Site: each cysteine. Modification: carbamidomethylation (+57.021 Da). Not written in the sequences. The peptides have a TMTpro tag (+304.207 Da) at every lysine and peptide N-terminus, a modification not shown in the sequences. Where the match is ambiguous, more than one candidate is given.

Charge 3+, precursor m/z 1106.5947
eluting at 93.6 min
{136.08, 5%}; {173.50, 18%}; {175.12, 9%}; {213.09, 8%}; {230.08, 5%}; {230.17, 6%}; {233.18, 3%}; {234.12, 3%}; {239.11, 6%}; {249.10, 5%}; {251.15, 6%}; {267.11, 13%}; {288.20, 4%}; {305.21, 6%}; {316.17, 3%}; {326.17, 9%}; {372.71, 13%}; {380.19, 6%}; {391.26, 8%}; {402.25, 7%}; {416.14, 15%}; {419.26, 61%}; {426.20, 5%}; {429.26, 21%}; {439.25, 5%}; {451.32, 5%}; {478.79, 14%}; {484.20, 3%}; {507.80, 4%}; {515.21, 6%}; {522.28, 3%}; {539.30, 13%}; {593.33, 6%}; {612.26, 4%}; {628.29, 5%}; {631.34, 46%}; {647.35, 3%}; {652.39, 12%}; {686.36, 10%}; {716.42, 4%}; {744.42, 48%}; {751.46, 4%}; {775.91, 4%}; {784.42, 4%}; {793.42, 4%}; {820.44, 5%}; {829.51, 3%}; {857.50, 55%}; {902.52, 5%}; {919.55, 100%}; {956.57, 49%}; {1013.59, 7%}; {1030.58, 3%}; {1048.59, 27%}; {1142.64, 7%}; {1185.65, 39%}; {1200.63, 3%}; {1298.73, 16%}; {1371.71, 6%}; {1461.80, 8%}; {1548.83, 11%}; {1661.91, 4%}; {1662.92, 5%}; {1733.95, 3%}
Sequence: NPDILVGENDLTALSYLHEPAVLHNLR
Match probability: 99%
Mods: only the fixed ones | Molecular formula: C142[13C]7H238N38[15N]2O45 | Calculated mass: 3316.7740 Da | Precursor mass error: -3.5 ppm | Explained intensity: 82% | Precursor neutral mass: 3316.762 Da
Labelled peaks: 919.55 = y_8, 419.26 = b_1, 857.50 = b_5, 956.57 = b_6, 744.42 = b_4, 631.34 = b_3, 1185.65 = y_10, 1048.59 = y_9, 1298.73 = y_11, 416.14 = int. GEND, 539.30 = y_4, 267.11 = int. HE, 652.39 = y_5, 1548.83 = y_13, 326.17 = int. PDI, 175.12 = y_1, 391.26 = a_1, 1461.80 = y_12, 213.09 = int. PD, 1013.59 = b_7, 402.25 = y_3, 1142.64 = b_8, 239.11 = int. HE-CO, 251.15 = int. LH, 380.19 = int. LHE, 1371.71 = b_10, 305.21 = intact tag, 593.33 = y_10²⁺, 439.25 = int. PDIL, 902.52 = y_8-NH3, 1662.92 = y_14 iso1, 230.08 = int. ND, 136.08 = imm. Y, 249.10 = int. HE-H2O, 716.42 = a_4, 751.46 = y_6, 1661.91 = y_14, 288.20 = y_2, 1030.58 = y_9-H2O, 829.51 = a_5, 522.28 = y_4-NH3

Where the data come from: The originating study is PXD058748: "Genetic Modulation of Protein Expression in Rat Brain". The sample analysed here came from Rattus norvegicus. The digestion used trypsin. Acquisition: HCD on Orbitrap Fusion.